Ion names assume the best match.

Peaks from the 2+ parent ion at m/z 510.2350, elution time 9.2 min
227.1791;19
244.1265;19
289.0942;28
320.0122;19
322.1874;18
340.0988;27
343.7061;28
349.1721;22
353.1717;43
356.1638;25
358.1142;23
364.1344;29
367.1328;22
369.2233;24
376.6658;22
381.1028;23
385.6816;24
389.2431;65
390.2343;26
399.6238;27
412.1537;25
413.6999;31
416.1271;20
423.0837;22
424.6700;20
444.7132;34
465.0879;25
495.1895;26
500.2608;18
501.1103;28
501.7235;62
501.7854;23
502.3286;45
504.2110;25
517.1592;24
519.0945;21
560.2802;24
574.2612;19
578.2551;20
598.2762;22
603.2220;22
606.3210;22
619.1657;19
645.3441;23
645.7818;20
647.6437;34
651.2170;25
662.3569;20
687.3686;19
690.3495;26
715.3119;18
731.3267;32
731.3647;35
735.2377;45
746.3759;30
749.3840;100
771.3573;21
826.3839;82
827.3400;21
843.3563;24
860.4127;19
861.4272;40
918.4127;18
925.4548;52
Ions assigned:
289.0942: b2+
340.0988: b3-H2O+
358.1142: b3+
389.2431: y3+
501.1103: b4-NH3+
501.7235: p-NH3++
502.3286: y4+
662.3569: y5+
827.3400: b7-H2O+
Best hit: C(+57.02)QS(-18.01)C(+57.02)LLTR (about even, 60%)

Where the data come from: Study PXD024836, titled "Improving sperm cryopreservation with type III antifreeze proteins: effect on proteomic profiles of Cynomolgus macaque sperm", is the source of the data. The protease here was trypsin. Note that the instrument was timsTOF Pro.